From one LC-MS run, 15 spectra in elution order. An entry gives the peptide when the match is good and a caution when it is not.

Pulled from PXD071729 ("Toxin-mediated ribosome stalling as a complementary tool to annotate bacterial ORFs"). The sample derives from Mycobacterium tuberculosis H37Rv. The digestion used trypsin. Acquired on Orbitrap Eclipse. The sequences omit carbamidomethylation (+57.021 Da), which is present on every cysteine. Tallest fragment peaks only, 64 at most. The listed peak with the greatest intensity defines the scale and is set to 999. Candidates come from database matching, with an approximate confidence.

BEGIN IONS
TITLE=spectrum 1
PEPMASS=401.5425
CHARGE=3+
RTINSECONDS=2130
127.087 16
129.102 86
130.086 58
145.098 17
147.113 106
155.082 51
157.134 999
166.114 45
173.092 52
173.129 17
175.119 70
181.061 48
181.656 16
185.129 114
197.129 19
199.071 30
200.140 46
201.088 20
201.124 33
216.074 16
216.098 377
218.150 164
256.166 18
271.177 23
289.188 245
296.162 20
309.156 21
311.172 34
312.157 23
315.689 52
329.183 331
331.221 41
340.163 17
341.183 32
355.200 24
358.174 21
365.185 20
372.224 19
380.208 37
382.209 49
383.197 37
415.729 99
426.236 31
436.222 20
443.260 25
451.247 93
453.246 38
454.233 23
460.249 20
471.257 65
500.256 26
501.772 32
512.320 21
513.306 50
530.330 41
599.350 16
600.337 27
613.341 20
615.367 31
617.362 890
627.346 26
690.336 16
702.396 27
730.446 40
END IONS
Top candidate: EATAAELADRR
Est. probability: 90%
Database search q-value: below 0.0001
Protein match: Iron-dependent extradiol dioxygenase (hsaC, P9WNW7)
Location: 90-100
Observed mass: 1201.606 Da
Order taken from the database: E1-A2, L7-D9
Labelled peaks: {"175.119": "y1", "331.221": "y2", "166.114": "y2²⁺", "315.689": "y5²⁺", "380.208": "y6²⁺", "415.729": "y7²⁺", "451.247": "y8²⁺", "501.772": "y9²⁺", "201.088": "b2", "500.256": "y4-NH3", "613.341": "y5-NH3", "173.092": "a2"}
Further peaks fit a co-eluting peptide: AISQLAAK, 2+, precursor 401.25. Ions: y1 147.113, b2 185.129, y2 218.150, y3 289.188, b5 513.306, y5 530.330, y6 617.362, y7 730.446

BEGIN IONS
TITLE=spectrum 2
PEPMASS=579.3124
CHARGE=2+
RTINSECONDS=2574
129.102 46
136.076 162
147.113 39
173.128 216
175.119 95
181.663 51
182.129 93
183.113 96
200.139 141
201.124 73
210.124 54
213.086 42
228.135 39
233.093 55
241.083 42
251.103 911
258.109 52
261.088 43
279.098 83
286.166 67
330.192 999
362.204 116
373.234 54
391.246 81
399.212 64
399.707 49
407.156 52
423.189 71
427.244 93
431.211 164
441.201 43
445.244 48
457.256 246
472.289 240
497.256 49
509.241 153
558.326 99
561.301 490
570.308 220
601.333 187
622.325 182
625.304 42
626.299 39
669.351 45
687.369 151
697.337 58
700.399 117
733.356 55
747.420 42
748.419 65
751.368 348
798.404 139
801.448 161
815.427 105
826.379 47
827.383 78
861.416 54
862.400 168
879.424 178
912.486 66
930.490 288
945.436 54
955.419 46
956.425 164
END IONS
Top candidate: QVETVEPTVR
Est. probability: 99%
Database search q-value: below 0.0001
Protein match: Cytochrome P450 130 (cyp130, P9WPN5)
Location: 112-121
Observed mass: 1156.610 Da
Order taken from the database: Q1-V2, P7-V9
Labelled peaks: {"175.119": "y1", "472.289": "y4", "601.333": "y5", "700.399": "y6", "801.448": "y7", "930.490": "y8", "228.135": "b2", "912.486": "y8-H2O", "210.124": "b2-H2O", "441.201": "b4-NH3", "200.139": "a2", "570.308": "p-H2O²⁺"}
Further peaks fit a co-eluting peptide: DYQELM(ox)NTK, 2+, precursor 579.26. Ions: y1 147.113, b2 279.098, y3 362.204, b3 407.156, y4 509.241, y5 622.325, y6 751.368, y7 879.424

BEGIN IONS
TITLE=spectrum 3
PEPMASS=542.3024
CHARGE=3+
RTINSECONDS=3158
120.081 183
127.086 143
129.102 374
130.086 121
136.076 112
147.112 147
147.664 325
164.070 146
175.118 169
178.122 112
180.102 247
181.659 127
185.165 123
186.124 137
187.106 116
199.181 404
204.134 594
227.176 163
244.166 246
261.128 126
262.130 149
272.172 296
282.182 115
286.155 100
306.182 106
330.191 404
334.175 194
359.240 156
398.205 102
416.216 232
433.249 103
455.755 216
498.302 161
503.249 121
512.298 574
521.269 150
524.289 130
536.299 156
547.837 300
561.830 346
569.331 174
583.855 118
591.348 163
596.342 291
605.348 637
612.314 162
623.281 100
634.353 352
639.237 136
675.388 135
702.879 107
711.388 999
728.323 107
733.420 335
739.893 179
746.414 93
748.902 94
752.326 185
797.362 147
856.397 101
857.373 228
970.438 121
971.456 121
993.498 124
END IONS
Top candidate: RRPPGQAFLVSPDGK
Est. probability: 90%
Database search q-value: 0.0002
Protein match: ESX-1 secretion system protein EccCb1 (eccCb1, P9WNB1)
Location: 555-569
Observed mass: 1623.885 Da
Order taken from the database: R1-F8, P12-D13
Labelled peaks: {"147.112": "y1", "204.134": "y2", "416.216": "y4", "503.249": "y5", "455.755": "b8²⁺", "512.298": "b9²⁺", "561.830": "b10²⁺", "605.348": "b11²⁺", "711.388": "b13²⁺", "739.893": "b14²⁺", "129.102": "y1-H2O", "130.086": "y1-NH3", "186.124": "y2-H2O", "187.106": "y2-NH3", "398.205": "y4-H2O", "746.414": "b7-NH3", "596.342": "b11-H2O²⁺", "702.879": "b13-NH3²⁺", "536.299": "p-H2O³⁺", "120.081": "imm F"}

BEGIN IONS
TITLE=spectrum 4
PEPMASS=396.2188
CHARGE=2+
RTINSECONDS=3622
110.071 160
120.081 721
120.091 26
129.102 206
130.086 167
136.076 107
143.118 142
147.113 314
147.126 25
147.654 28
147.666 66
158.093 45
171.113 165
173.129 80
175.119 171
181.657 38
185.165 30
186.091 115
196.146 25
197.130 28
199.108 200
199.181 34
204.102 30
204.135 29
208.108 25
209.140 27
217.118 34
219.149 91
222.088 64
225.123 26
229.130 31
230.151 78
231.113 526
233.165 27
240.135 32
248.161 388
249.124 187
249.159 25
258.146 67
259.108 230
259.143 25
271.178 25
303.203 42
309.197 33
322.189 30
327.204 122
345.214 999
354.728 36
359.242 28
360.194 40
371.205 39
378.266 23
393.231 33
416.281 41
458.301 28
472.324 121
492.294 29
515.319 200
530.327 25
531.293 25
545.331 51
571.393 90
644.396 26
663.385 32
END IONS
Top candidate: EFGLPTK
Est. probability: 99%
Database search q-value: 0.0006
Protein match: Diacylglycerol kinase (dagK, P9WP29)
Location: 108-114
Observed mass: 790.423 Da
Order taken from the database: E1-F2
Labelled peaks: {"147.113": "y1", "248.161": "y2", "345.214": "y3", "458.301": "y4", "515.319": "y5", "129.102": "y1-H2O", "130.086": "y1-NH3", "230.151": "y2-H2O", "327.204": "y3-H2O", "249.159": "y5-H2O²⁺", "259.108": "b2-H2O", "249.124": "a2", "143.118": "int GL-CO", "171.113": "int GL", "199.108": "int PT", "120.081": "imm F"}

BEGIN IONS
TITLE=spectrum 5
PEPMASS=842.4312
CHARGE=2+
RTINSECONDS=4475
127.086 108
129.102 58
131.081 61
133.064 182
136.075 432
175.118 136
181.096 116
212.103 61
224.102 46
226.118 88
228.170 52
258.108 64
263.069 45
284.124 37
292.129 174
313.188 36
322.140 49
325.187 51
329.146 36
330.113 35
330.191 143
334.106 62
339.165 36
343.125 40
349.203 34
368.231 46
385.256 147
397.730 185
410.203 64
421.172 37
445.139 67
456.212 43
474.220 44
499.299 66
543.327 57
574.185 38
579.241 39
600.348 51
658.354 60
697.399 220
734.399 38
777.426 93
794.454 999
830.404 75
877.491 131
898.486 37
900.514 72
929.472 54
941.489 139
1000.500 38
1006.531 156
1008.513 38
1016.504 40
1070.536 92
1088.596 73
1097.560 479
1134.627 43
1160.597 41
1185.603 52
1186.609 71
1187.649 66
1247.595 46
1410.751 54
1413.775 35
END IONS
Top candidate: IDTSGLPAVGDDATVPR
Est. probability: 99%
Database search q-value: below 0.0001
Protein match: Signal recognition particle receptor FtsY (ftsY, P9WGD9)
Location: 70-86
Observed mass: 1682.848 Da
Order taken from the database: I1-G5, G10-D11, A13-P16
Labelled peaks: {"175.118": "y1", "543.327": "y5", "658.354": "y6", "830.404": "y8", "929.472": "y9", "1000.500": "y10", "1097.560": "y11", "474.220": "b5", "456.212": "b5-H2O"}

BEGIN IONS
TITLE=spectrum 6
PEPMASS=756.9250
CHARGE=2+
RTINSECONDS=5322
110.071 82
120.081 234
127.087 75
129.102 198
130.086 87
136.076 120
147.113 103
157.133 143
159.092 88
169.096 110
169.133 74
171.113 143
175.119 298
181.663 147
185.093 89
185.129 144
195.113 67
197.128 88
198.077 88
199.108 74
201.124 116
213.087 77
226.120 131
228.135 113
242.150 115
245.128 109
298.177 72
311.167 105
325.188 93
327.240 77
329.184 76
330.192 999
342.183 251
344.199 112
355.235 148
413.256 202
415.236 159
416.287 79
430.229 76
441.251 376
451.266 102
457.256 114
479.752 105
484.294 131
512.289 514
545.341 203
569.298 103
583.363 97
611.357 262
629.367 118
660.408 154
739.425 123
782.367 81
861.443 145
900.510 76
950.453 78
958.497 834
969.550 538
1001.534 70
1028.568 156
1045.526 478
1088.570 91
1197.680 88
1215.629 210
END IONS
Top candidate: ALIGLSPGGSDASIVR
Est. probability: 99%
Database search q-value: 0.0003
Protein match: Probable peptidase (Rv0457c, O07178)
Location: 132-147
Observed mass: 1511.835 Da
Order taken from the database: A1-L2, G8-D11, A12-V15
Labelled peaks: {"175.119": "y1", "545.341": "y5", "861.443": "y9", "958.497": "y10", "479.752": "y10²⁺", "1045.526": "y11", "1215.629": "y13", "185.129": "b2", "355.235": "b4", "157.133": "a2", "327.240": "a4", "298.177": "int LSP"}

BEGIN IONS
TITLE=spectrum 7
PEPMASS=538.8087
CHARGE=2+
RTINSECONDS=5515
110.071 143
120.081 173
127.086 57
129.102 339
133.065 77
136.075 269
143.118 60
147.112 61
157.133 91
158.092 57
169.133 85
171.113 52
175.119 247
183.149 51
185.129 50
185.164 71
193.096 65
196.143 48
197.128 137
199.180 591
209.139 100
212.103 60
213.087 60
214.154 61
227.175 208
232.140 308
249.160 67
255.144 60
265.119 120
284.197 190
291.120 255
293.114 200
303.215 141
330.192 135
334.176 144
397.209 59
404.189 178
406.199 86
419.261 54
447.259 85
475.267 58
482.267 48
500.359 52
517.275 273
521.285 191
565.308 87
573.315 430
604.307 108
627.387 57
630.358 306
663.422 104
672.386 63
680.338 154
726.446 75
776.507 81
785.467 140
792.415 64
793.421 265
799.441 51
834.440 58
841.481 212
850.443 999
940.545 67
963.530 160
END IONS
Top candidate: LLGYLIGDGR
Est. probability: 99%
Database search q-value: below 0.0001
Protein match: Protein RecA (recA, P9WHJ3)
Location: 366-375
Observed mass: 1075.603 Da
Order taken from the database: G7-D8
Labelled peaks: {"175.119": "y1", "232.140": "y2", "404.189": "y4", "517.275": "y5", "630.358": "y6", "793.421": "y7", "397.209": "y7²⁺", "850.443": "y8", "963.530": "y9", "482.267": "y9²⁺", "227.175": "b2", "284.197": "b3", "447.259": "b4", "158.092": "y1-NH3", "199.180": "a2", "143.118": "int LG-CO", "171.113": "int LG", "334.176": "int LGY", "136.075": "imm Y"}
Further peaks fit a co-eluting peptide: YELVPGFPR, 2+, precursor 539.29. Ions: b2 293.114, b3 406.199, y5 573.315, y6 672.386, y7 785.467

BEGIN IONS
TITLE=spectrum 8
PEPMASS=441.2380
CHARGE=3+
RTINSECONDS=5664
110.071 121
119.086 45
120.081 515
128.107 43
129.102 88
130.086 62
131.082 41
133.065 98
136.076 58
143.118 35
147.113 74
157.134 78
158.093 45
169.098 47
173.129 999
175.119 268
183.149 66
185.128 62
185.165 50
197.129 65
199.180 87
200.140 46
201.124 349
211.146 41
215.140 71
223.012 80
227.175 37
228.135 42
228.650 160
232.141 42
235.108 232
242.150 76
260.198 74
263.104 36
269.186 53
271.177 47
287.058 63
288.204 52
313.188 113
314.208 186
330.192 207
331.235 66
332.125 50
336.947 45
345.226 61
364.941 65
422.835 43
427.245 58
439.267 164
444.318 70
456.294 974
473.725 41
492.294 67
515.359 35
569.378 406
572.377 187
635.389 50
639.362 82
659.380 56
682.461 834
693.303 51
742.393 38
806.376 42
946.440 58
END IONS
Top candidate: DFSASELGAIAIK
Est. probability: 99%
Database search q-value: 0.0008
Protein match: Probable acetyl-CoA acetyltransferase (fadA4, P9WG69)
Location: 23-35
Observed mass: 1320.692 Da
Order taken from the database: D1-F2, S3-L7
Labelled peaks: {"147.113": "y1", "260.198": "y2", "331.235": "y3", "444.318": "y4", "515.359": "y5", "572.377": "y6", "263.104": "b2", "129.102": "y1-H2O", "130.086": "y1-NH3", "314.208": "y3-NH3", "332.125": "b3-H2O", "235.108": "a2", "120.081": "imm F"}

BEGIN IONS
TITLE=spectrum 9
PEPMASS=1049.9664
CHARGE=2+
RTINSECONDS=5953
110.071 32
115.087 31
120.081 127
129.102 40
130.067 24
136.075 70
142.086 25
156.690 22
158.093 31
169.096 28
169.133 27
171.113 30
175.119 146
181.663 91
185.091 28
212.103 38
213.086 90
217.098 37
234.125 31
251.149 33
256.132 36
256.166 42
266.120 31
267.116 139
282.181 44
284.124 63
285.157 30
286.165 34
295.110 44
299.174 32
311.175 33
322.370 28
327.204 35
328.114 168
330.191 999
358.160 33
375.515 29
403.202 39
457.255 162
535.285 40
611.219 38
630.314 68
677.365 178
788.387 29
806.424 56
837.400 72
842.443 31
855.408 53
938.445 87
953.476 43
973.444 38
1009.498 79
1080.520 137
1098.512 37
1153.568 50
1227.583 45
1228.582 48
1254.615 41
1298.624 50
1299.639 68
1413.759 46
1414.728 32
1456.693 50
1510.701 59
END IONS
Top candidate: FNPDDPDAFAATGGWQSFR
Est. probability: 90%
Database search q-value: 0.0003
Protein match: succinate dehydrogenase (sdhB, O53371)
Location: 31-49
Observed mass: 2097.918 Da
Order taken from the database: F1-D5, P6-D7, G13-F18
Labelled peaks: {"175.119": "y1", "837.400": "y7", "938.445": "y8", "1080.520": "y10", "1227.583": "y11", "1298.624": "y12", "1510.701": "y14", "158.093": "y1-NH3", "234.125": "a2", "120.081": "imm F", "1228.582": "y11 13C"}

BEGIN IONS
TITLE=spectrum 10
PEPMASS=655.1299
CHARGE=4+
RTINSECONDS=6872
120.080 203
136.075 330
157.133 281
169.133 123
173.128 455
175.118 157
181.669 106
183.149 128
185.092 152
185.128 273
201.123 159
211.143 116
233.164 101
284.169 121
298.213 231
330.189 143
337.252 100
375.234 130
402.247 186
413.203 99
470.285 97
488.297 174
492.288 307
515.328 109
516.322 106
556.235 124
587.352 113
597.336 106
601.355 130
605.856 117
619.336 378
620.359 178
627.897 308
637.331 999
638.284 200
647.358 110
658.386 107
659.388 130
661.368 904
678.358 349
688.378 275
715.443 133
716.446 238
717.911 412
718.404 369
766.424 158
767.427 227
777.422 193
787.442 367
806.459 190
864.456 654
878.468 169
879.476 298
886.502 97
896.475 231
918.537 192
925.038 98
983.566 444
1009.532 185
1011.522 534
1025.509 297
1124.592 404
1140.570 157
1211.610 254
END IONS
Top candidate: SLPLVM(ox)LIGRPEAQIPVVSFAVHK
Est. probability: 90%
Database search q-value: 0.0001
Protein match: Uncharacterized protein Rv3778c (Rv3778c, P9WQ67)
Location: 313-336
Observed mass: 2616.490 Da
Order taken from the database: S1-L2, P3-I15, F20-V22, H23-K24
Labelled peaks: {"284.169": "y2", "601.355": "y5", "688.378": "y6", "787.442": "y7", "886.502": "y8", "983.566": "y9", "492.288": "y9²⁺", "806.459": "y22³⁺", "201.123": "b2", "173.128": "a2", "120.080": "imm F"}
Further peaks fit a co-eluting peptide: ALLFSVFEGGLR, 2+, precursor 654.87. Ions: y1 175.118, b2 185.128, b3 298.213, y4 402.247, y6 678.358, y7 777.422, y8 864.456, y9 1011.522

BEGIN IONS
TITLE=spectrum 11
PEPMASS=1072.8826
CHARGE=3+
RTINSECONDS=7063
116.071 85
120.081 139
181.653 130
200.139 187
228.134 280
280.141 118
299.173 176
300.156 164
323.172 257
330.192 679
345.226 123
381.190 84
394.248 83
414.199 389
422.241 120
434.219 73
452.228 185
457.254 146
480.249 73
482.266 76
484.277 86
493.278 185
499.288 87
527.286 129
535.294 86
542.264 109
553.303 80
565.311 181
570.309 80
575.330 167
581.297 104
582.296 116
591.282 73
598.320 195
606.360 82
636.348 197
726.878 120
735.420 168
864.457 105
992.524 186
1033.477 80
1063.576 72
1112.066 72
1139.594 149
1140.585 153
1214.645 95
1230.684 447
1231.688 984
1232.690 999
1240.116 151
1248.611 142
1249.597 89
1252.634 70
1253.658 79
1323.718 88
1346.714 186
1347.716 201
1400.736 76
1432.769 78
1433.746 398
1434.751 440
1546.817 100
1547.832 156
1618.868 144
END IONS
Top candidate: AAHTAIAVEQFLAEVYATQHAGSEPGPAVAIP
Est. probability: 90%
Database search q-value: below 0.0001
Protein match: Probable carboxylic ester hydrolase LipM (lipM, Q50681)
Location: 400-431
Observed mass: 3215.626 Da
Order taken from the database: A1-H3, L12-A13, V15-A21, S23-E24, P25-I31
Labelled peaks: {"116.071": "y1", "280.141": "b3", "381.190": "b4", "452.228": "b5", "565.311": "b6", "636.348": "b7", "735.420": "b8", "864.457": "b9", "992.524": "b10", "1139.594": "b11", "1323.718": "b13", "726.878": "b14²⁺", "1112.066": "b21²⁺", "1140.585": "b22²⁺", "1248.611": "b24²⁺", "434.219": "b5-H2O", "1434.751": "b14-H2O", "1240.116": "b24-NH3²⁺", "300.156": "int AVE", "323.172": "int PGPA", "422.241": "int PGPAV", "493.278": "int PGPAVA", "120.081": "imm F"}
Further peaks fit a co-eluting peptide: NLADIAISDPAAFTALVDVAR, 2+, precursor 1072.08. Ions: b2 228.134, b3 299.173, y3 345.226, b4 414.199, b5 527.286, b6 598.320, y12 1230.684

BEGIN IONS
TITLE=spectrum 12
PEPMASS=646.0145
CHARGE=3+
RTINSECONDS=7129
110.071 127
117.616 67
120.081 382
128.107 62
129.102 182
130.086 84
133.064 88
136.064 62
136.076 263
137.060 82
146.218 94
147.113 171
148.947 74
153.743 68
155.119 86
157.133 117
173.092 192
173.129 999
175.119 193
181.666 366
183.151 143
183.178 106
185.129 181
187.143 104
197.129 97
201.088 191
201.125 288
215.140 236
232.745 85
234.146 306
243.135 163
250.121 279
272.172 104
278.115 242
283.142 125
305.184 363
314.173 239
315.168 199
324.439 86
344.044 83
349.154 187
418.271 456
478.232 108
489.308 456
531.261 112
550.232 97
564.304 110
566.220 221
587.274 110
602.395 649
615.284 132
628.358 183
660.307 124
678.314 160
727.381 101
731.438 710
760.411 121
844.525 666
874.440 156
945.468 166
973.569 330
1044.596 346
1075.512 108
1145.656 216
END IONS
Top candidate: SINYAELTAELELALASK
Est. probability: 99%
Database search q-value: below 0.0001
Protein match: Probable fatty acyl-CoA transferase Rv3272 (Rv3272, P96877)
Location: 296-313
Observed mass: 1935.022 Da
Order taken from the database: S1-I2, A5-E6
Labelled peaks: {"147.113": "y1", "234.146": "y2", "305.184": "y3", "418.271": "y4", "489.308": "y5", "602.395": "y6", "731.438": "y7", "844.525": "y8", "973.569": "y9", "1044.596": "y10", "1145.656": "y11", "201.125": "b2", "315.168": "b3", "478.232": "b4", "678.314": "b6", "129.102": "y1-H2O", "130.086": "y1-NH3", "531.261": "b5-H2O", "660.307": "b6-H2O", "874.440": "b8-H2O", "945.468": "b9-H2O", "1075.512": "b10-NH3", "173.129": "a2", "157.133": "int LA-CO", "173.092": "int TA", "185.129": "int LA", "197.129": "int LT-H2O", "201.088": "int AE", "215.140": "int LT", "243.135": "int EL", "250.121": "int NY-CO", "278.115": "int NY", "314.173": "int AEL", "349.154": "int NYA", "136.076": "imm Y"}

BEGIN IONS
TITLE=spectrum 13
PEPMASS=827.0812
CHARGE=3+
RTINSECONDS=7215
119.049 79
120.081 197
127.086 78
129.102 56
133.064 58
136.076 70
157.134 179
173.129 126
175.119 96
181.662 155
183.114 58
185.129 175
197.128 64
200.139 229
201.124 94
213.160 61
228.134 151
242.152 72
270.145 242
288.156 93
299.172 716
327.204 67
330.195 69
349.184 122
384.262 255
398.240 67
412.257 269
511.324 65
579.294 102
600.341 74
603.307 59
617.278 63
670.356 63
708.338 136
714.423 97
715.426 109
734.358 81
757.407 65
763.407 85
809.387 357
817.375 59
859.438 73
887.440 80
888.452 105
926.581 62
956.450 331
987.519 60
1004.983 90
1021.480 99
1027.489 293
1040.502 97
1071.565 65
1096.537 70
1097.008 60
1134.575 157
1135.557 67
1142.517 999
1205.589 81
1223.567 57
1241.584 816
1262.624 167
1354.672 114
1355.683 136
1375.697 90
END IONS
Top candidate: SSILADGMESLLGAIYLQHGM(ox)EK
Est. probability: 90%
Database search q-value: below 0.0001
Protein match: Ribonuclease 3 (rnc, P9WH03)
Location: 115-137
Observed mass: 2478.222 Da
Order taken from the database: S1-I3, L4-L11, Y16-Q18, H19-K23
Labelled peaks: {"617.278": "y5", "1021.480": "y8", "1134.575": "y9", "1205.589": "y10", "603.307": "y10²⁺", "1262.624": "y11", "1375.697": "y12", "1096.537": "y20²⁺", "288.156": "b3", "129.102": "y1-H2O", "270.145": "b3-H2O", "136.076": "imm Y"}
Further peaks fit a co-eluting peptide: ALNIVDAFTEMVSSR, 2+, precursor 826.92. Ions: y1 175.119, b2 185.129, b3 299.172, y3 349.184, b4 412.257, b5 511.324, y5 579.294, y6 708.338, y7 809.387, y8 956.450, y9 1027.489, y10 1142.517, y11 1241.584, y12 1354.672

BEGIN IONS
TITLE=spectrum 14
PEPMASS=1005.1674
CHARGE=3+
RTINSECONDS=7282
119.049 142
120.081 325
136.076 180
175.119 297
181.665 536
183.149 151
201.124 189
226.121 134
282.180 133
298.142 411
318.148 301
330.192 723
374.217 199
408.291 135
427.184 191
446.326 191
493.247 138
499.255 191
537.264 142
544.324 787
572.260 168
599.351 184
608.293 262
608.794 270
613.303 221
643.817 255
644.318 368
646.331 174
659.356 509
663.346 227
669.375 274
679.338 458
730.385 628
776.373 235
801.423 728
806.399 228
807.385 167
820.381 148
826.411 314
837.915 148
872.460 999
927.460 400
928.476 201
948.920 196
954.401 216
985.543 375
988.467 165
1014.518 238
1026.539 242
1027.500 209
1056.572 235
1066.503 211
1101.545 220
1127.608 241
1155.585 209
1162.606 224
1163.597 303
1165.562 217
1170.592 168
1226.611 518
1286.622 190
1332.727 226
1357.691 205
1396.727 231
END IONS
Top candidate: FGATHVYPDINAALM(ox)GIAEVTYGLM(ox)AQK
Est. probability: 99%
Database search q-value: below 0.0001
Protein match: Alcohol dehydrogenase B (adhB, P9WQC7)
Location: 230-257
Observed mass: 3012.480 Da
Order taken from the database: F1-V6, P8-D9, L14-M15, G23-L24, M25-K28
Labelled peaks: {"493.247": "y4", "663.346": "y6", "826.411": "y7", "927.460": "y8", "1026.539": "y9", "1155.585": "y10", "1226.611": "y11", "1396.727": "y13", "613.303": "b6", "776.373": "b7", "988.467": "b9", "1101.545": "b10", "608.293": "b11²⁺", "1286.622": "b12", "643.817": "b12²⁺", "679.338": "b13²⁺", "837.915": "b16²⁺", "599.351": "y6-CH4SO", "646.331": "y6-NH3", "1332.727": "y13-CH4SO", "318.148": "int LM(ox)G", "120.081": "imm F", "136.076": "imm Y", "608.794": "b11²⁺ 13C", "644.318": "b12²⁺ 13C"}

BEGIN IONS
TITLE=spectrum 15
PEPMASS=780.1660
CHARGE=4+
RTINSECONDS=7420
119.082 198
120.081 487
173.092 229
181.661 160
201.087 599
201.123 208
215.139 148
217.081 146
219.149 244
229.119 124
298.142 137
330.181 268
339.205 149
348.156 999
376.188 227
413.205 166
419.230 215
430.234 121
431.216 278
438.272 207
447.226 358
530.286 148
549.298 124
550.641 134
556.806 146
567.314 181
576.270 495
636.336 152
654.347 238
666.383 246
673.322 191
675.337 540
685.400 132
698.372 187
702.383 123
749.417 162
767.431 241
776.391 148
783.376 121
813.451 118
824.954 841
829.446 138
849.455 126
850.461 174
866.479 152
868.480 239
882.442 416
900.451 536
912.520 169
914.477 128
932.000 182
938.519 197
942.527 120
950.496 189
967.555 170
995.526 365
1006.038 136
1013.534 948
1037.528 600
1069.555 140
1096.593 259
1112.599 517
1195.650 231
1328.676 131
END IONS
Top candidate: VDGAIELPAELFDVPANIALMHQVVTAQR
Est. probability: 60%
Observed mass: 3116.635 Da
Labelled peaks: {"938.519": "y8", "1069.555": "y9", "824.954": "y15²⁺", "932.000": "y17²⁺", "698.372": "b7", "767.431": "y14-H2O²⁺", "120.081": "imm F"}